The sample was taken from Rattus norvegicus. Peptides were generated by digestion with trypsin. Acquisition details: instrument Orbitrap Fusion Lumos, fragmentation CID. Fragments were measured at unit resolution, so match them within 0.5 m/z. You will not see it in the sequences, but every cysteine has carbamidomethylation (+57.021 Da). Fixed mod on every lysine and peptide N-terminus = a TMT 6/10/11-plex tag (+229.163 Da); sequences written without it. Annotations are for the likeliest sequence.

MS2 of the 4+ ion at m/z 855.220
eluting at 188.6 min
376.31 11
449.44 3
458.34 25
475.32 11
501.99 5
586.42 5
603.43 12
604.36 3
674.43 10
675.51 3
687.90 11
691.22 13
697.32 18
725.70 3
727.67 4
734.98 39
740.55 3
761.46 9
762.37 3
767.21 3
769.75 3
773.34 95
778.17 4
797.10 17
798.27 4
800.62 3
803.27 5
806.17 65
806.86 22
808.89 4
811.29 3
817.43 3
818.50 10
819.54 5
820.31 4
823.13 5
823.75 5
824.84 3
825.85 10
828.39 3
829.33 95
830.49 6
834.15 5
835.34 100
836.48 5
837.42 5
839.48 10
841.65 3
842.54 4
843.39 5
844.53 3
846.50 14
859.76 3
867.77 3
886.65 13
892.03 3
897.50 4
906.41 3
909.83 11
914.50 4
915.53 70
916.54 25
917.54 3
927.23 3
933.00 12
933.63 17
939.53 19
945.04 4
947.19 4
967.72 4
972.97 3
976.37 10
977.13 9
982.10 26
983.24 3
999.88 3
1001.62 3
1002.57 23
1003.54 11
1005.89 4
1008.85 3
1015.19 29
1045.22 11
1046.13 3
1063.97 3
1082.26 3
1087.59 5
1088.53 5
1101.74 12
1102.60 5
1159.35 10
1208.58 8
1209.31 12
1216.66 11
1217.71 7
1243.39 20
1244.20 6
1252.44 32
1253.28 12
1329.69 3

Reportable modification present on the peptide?
Modifications to report: none.

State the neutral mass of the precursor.
It comes to 3416.851 Da, via (m/z − 1.00728) × 4.

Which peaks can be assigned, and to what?
- y1 +K, 376.31
- y2 +V, 475.32
- y3 +Q, 603.43
- y4 +A, 674.43
- y5 +S, 761.46
- y6 +G, 818.50
- y7 +P, 915.53
- y8 +S, 1002.57
- y10 +DV, 1216.66
- b14^2, 1045.22
- b14^3, 697.32
- b15^3 +I, 734.98
- b16^2 +D, 1159.35
- b16^3, 773.34
- b17^3 +V, 806.17
- b18^2 +S, 1252.44
- b18^3, 835.34
- b20^3 +PG, 886.65
- b23^3 +SAQ, 982.10
- b24^3 +V, 1015.19
- y3-NH3, 586.42
- y7-H2O, 897.50
- b18-H2O^2, 1243.39
- y2-NH3 or y7^2, 458.34
- y9 or b15^2, 1101.74
- y3+i, 604.36
- y4+i, 675.51
- y5+i, 762.37
- y6+i, 819.54
- y7+i, 916.54
- y8+i, 1003.54
- y10+i, 1217.71

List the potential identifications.
MFAAFPTTKTYFSHIDVSPGSAQVK
Match confidence: 90%

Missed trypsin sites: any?
n = 1; after K9.

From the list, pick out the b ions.
b14, b15, b16, b17, b18, b20, b23 and b24.